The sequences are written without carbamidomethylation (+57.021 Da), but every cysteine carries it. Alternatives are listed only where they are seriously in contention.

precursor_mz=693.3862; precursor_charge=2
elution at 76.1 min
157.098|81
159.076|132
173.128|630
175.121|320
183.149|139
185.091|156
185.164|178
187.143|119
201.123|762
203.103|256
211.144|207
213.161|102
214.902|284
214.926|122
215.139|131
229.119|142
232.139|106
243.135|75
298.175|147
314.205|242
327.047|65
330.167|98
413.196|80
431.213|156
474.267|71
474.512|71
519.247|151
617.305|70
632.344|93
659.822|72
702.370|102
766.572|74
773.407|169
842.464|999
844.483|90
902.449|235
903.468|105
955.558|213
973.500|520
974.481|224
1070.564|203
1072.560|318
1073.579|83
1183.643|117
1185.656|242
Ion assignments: 175.121 y1+ +R | 474.267 y4+ +LAD | 702.370 y6+ +VE | 773.407 y7+ +A | 902.449 y8+ +E | 973.500 y9+ +A | 1072.560 y10+ +V | 1185.656 y11+ +L | 201.123 b2+ +TV | 314.205 b3+ +L | 173.128 a2+ | 185.164 internal VL-CO | 213.161 internal VL | 215.139 internal EL-CO | 229.119 internal VE | 243.135 internal EL
Interpretation: TVLVAEAVELADR [firm, 99%]
Mods: none; Elemental formula: C60H104N16O21; Bonds covered: 8 of 12; Source protein: (2E,6E)-farnesyl diphosphate synthase (idsA2, O53507); Order not shown by the fragments: T1-V2, V8-E9, L10-D12

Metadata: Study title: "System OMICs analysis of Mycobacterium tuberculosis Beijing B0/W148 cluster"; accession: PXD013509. Organism: Mycobacterium tuberculosis. Cells grown statically in Middlebrook 7H9 with OADC, bead-beating lysis, SDS/DTT, 1D SDS-PAGE, in-gel trypsin digestion (fractionated or total load), C18 cleanup; nano-LC C18 with Q Exactive HF, data-dependent top-25 HCD. Digested with trypsin.